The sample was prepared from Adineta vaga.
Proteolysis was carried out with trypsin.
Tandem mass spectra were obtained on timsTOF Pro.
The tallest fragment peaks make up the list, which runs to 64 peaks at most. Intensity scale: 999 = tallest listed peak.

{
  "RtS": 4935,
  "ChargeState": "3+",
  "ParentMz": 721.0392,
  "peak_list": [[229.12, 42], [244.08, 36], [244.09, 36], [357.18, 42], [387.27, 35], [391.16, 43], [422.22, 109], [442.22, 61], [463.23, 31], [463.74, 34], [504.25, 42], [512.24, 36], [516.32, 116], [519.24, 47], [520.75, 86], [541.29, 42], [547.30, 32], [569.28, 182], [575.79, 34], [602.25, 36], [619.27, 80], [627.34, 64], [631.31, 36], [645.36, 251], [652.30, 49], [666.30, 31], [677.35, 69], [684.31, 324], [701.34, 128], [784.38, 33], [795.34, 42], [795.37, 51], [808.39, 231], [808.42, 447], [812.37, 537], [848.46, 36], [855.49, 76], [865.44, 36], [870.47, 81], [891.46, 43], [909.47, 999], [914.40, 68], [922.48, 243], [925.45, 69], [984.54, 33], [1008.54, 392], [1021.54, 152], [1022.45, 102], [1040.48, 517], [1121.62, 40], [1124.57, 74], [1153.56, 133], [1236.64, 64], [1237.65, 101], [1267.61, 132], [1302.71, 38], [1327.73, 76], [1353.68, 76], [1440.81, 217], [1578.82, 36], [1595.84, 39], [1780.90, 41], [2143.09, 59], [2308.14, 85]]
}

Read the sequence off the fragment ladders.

The neutral mass of the precursor (m/z 721.0392, 3+) is 2160.096 Da.

Reading the y ions from the C-terminus, with water plus a proton (19.018) as the start:
y ion 387.27: +368.25 = residues left unassigned
y ion 516.32: +129.05 = E
y ion 645.36: +129.04 = E
y ion 808.42: +163.06 = Y
y ion 909.47: +101.05 = T
y ion 1008.54: +99.07 = V
y ion 1121.62: +113.08 = L/I
y ion 1236.64: +115.02 = D
MH+ - last y ion: 924.46 = residues left unassigned

b series | from N-terminus | start H+ (1.007):
b ion 422.22: +421.21 = residues left unassigned
b ion 569.28: +147.06 = F
b ion 684.31: +115.03 = D
b ion 812.37: +128.06 = Q
b ion 925.45: +113.08 = L/I
b ion 1040.48: +115.03 = D
b ion 1153.56: +113.08 = L/I
b ion 1353.68: +200.12 = a gap that could be L/I + S, or T + V

What the steps support is {421.21}FDQLDLVTYEE{368.25}; they leave the rest open. L is written for L/I.

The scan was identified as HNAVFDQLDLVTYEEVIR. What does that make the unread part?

421.21 Da is HNAV, whose residues add up to 421.207.
368.25 Da is VIR, whose residues add up to 368.254.
The peptide's calculated mass is 2160.085 Da.

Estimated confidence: secure, 99%
Ions assigned: 909.47 (y7) | 812.37 (b7) | 1040.48 (b9) | 808.42 (y6) | 1008.54 (y8) | 684.31 (b6) | 645.36 (y5) | 569.28 (b5) | 1153.56 (b10) | 516.32 (y4) | 422.22 (b4) | 520.75 (b9++) | 1353.68 (b12) | 677.35 (b12++) | 925.45 (b8) | 1236.64 (y10) | 391.16 (int(FDQ)) | 891.46 (y7-H2O) | 229.12 (int(LD)) | 795.34 (b7-NH3) | 541.29 (a5) | 1121.62 (y9) | 387.27 (y3) | 784.38 (a7) | 463.23 (b8++) | 666.30 (b6-H2O)
Likely interfering peptide: TADMVLMMLDATK [z=2] - 631.31 (b6) | 922.48 (y8) | 1021.54 (y9) | 1267.61 (y11)